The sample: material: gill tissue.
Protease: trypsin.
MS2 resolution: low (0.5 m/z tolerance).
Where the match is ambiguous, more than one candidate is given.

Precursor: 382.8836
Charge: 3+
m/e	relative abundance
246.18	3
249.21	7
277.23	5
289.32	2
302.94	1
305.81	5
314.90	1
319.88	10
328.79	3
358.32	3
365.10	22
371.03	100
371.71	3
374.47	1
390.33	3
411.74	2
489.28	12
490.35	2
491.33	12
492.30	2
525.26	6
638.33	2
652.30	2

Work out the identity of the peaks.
[(390.33, "y4+"), (491.33, "y5+ +T"), (246.18, "y5++"), (328.79, "b6++"), (525.26, "b5-H2O+"), (319.88, "b6-H2O++"), (492.30, "y5+ iso1")]

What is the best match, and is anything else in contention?
EGKDILTTAAK (0.99)

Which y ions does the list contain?
y4 and y5.

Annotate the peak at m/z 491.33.
At m/z 491.33 the ion is y5+, which denotes the last 5 residues (TTAAK), charge 1+.

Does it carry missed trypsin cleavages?
1, located after K3.